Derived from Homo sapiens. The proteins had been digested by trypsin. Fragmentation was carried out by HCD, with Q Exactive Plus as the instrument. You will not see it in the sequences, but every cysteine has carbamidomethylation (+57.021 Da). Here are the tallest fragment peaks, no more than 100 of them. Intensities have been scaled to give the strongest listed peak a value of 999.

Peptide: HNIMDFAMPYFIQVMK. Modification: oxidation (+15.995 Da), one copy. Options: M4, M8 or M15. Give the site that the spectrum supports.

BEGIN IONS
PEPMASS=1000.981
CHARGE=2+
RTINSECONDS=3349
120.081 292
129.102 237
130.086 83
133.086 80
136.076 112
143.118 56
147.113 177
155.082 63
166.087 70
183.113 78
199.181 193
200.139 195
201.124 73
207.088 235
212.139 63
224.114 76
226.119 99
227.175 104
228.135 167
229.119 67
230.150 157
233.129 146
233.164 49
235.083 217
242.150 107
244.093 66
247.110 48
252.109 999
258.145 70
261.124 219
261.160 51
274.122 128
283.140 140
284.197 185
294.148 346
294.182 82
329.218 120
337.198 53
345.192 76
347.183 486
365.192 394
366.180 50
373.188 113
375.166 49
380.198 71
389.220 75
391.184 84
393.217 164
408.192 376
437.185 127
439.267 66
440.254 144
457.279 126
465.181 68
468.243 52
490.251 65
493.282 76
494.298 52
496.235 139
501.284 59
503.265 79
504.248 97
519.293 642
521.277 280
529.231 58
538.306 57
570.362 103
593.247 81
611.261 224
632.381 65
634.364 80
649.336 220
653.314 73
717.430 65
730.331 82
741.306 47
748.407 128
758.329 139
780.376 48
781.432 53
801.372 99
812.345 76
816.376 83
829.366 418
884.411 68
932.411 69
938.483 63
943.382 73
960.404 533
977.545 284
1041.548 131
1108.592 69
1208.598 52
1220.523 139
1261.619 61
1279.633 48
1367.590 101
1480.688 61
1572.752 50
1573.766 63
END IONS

The site is M15, and the peptide is written HNIMDFAMPYFIQVM(+15.99)K. y2 at 294.148, y4 at 521.277 and b8 at 960.404 can be explained by M15 but not by M8. y2 at 294.148, b7 at 829.366 and b8 at 960.404: consistent with M15, not with M4.

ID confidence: 99%
Fragment annotation: 147.113 is y1, 294.148 is y2, 393.217 is y3, 521.277 is y4, 634.364 is y5, 781.432 is y6, 1041.548 is y8, 252.109 is b2, 365.192 is b3, 496.235 is b4, 611.261 is b5, 758.329 is b6, 829.366 is b7, 960.404 is b8, 529.231 is b9++, 1220.523 is b10, 1367.590 is b11, 1480.688 is b12, 129.102 is y1-H2O, 130.086 is y1-NH3, 230.150 is y2-CH4SO, 329.218 is y3-CH4SO, 457.279 is y4-CH4SO, 503.265 is y4-H2O, 504.248 is y4-NH3, 570.362 is y5-CH4SO, 717.430 is y6-CH4SO, 977.545 is y8-CH4SO, 1108.592 is y9-CH4SO, 235.083 is b2-NH3, 347.183 is b3-H2O, 593.247 is b5-H2O, 741.306 is b6-NH3, 812.345 is b7-NH3, 943.382 is b8-NH3, 224.114 is a2, 337.198 is a3, 730.331 is a6, 801.372 is a7, 932.411 is a8, 200.139 is internal-NI-CO, 228.135 is internal-NI, 233.129 is internal-PY-CO, 233.164 is internal-FI-CO, 242.150 is internal-IQ, 247.110 is internal-VM(+15.99), 261.124 is internal-PY, 261.160 is internal-FI, 389.220 is internal-FIQ, 408.192 is internal-PYF, 465.181 is internal-MDFA, 649.336 is internal-PYFIQ, 748.407 is internal-PYFIQV, 120.081 is Imm-F, 136.076 is Imm-Y
Likely co-fragmented peptide: KMDLTVNGEQLDLDPGQTLIYYVDEK [z=3] - 391.184 is y3, 490.251 is y4, 653.314 is y5, 816.376 is y6, 1572.752 is b14